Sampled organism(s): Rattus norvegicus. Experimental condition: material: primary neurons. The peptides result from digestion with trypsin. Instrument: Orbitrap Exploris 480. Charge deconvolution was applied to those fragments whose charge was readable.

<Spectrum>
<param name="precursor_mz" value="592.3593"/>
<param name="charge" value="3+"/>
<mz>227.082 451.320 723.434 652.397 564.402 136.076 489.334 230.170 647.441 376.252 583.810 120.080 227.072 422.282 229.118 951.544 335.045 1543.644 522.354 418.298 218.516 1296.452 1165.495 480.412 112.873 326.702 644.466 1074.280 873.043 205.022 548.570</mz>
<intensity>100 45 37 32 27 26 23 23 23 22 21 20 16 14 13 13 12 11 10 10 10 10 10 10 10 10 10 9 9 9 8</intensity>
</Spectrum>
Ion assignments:
Y immonium: 136.08
b(1): 376.25
y(1): 451.32
b(2): 489.33
y(2): 564.40
y(3)-CH4SO: 647.44
b(3): 652.40
b(4): 723.43
b(6): 951.54
Sequence: [+304.2071]-AIYAIDLM[+15.9949]LK[+304.2071], almost certain
Chemical formula: C70[13C]14H141N13[15N]4O21S
Calculated mass: 1774.0560 Da
Matched intensity: 41%
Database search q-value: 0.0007
Precursor neutral mass: 1774.056 Da
Residues whose order the peaks leave open: I5-D6, L7-M8